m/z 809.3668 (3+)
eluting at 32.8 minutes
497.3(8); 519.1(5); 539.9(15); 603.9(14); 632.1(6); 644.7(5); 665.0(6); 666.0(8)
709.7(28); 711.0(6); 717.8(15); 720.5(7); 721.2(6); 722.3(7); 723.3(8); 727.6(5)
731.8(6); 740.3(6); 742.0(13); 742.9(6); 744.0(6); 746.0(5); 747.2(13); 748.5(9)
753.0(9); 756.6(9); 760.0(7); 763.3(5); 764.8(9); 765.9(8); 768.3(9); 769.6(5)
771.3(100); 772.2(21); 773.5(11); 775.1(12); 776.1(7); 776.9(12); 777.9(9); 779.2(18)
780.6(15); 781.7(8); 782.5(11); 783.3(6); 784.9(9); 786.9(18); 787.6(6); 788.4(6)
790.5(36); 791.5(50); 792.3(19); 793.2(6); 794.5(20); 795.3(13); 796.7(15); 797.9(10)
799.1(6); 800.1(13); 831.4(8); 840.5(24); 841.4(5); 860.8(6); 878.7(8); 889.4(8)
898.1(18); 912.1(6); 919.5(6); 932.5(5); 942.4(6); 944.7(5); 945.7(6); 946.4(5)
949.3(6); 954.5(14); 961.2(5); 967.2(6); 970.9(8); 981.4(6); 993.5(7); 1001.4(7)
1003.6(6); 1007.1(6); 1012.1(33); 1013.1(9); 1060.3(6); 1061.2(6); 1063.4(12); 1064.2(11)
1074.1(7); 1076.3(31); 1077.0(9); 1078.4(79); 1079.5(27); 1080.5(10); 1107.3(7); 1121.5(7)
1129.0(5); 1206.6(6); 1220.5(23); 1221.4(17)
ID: DC(cam)KDLDEC(cam)ALKPSVC(cam)GTAVC(cam)K
How sure: confident, 99%
Close rivals: none
Modifications: carbamidomethylation on C2, carbamidomethylation on C8, carbamidomethylation on C15 and carbamidomethylation on C20
Formula: C97H164N28O36S4
Bond coverage: 10 of 20
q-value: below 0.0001
Source protein: Vitamin K-dependent protein S (Pros1, Q08761)
Residues: 198-218
Ions assigned:
mz,ion
981.4,y9
1078.4,y10
539.9,y10^2+
1206.6,y11
603.9,y11^2+
840.5,y15^2+
898.1,y16^2+
954.5,y17^2+
1012.1,y18^2+
1076.3,y19^2+
717.8,y19^3+
771.3,y20^3+
519.1,b4
632.1,b5
747.2,b6
1107.3,b9
1220.5,b10
723.3,b12^2+
1079.5,y10 isotope
1221.4,b10 isotope

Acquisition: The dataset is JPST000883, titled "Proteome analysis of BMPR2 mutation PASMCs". The analysed material came from Mus musculus. Sample details: material: pulmonary artery smooth muscle cells; treatment: hypoxia. The digest was prepared with trypsin. MS used: Orbitrap Fusion ETD. Low-resolution MS/MS; allow 0.5 m/z on fragment masses.